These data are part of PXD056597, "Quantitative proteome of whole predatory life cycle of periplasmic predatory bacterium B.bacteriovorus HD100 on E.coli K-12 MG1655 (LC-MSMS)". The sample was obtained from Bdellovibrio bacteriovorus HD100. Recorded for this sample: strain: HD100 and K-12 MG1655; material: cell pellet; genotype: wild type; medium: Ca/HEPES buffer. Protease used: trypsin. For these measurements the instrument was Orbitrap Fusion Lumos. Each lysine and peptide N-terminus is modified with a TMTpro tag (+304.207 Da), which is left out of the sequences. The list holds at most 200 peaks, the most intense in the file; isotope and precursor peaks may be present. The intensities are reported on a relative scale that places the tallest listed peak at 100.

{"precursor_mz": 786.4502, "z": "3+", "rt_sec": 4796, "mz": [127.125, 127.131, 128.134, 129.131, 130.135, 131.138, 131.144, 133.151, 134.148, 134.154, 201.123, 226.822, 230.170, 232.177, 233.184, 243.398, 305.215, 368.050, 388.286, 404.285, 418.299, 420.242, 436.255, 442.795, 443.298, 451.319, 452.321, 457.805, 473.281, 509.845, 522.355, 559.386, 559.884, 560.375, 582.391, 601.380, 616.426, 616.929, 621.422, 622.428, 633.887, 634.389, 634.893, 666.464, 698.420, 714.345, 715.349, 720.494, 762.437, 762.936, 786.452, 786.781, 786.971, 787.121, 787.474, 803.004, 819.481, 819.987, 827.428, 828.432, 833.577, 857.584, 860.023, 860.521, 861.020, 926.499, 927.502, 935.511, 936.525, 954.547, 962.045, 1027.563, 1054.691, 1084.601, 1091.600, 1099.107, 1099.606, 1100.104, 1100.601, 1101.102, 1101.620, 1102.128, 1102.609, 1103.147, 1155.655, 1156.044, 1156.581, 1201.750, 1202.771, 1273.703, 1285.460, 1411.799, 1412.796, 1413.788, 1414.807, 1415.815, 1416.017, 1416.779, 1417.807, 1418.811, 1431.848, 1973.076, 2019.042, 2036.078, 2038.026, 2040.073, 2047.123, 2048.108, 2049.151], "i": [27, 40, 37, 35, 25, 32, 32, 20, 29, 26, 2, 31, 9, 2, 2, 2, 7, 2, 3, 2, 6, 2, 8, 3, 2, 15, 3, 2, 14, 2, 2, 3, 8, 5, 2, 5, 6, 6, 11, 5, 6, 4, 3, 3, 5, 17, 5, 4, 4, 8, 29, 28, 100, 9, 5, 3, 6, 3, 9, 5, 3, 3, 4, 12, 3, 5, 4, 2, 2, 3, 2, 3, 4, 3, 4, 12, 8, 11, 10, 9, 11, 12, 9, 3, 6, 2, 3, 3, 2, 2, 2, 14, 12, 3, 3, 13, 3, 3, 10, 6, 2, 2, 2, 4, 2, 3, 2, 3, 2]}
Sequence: MYDIVTEFNGKK
Posterior probability: 0.99
Also possible: none close
Molecular formula: C89[13C]21H176N18[15N]6O29S
Calculated mass: 2356.3282 Da
Mass error: +0.2 ppm
Matched intensity: 47%
Cleavages seen: 7 of 11
From protein: Probable periplasmic serine endoprotease DegP-like (algY, Q6MJH7)
Residues: 315-326
Protein's organism: Bdellovibrio bacteriovorus
Annotated peaks: y1 +K = 451.319, y4 +NGK = 1054.691, y5 +F = 1201.750, y5^2+ = 601.380, y7 +TE = 1431.848, b1 +M = 436.255, b3 +YD = 714.345, b4 +I = 827.428, b5 +V = 926.499, b7 +TE = 1156.581, precursor^3+ = 786.452, intact tag = 305.215, reporter ion = 127.125, reporter ion = 127.131, reporter ion = 128.134, reporter ion = 129.131, reporter ion = 130.135, reporter ion = 131.138, reporter ion = 131.144, reporter ion = 133.151, reporter ion = 134.148, reporter ion = 134.154, y1 isotope = 452.321, b3 isotope = 715.349, precursor^3+ isotope = 786.781, precursor^3+ 2nd isotope = 787.121, b4 isotope = 828.432, b5 isotope = 927.502